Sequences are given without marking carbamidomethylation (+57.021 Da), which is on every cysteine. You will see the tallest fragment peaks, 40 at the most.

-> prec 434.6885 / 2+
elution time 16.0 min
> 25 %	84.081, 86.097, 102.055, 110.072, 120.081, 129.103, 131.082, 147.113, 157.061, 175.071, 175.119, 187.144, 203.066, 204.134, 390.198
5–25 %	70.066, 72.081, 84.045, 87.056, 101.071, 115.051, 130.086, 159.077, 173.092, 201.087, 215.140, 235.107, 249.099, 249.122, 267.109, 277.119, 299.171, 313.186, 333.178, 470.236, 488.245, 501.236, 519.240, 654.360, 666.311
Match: SDFEGEGK [high, 99%]
Elemental formula: C36H53N9O16 | Precursor mass error: +1.6 ppm | Matched intensity: 45%
Peak annotations: E-H2O immonium = 84.045; K-NH3 immonium = 84.081; E immonium = 102.055; F immonium = 120.081; y1-H2O = 129.103; y1-NH3 = 130.086; y1 = 147.113; a2 = 175.071; b2 = 203.066; y2 = 204.134; y3 = 333.178; y4 = 390.198; y5 = 519.240; y6 = 666.311

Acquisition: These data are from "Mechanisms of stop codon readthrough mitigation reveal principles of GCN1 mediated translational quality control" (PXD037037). Organisms in this study: Caenorhabditis elegans and Homo sapiens. The proteins were cleaved with trypsin. Fragmentation was carried out by HCD, with Q Exactive HF as the instrument.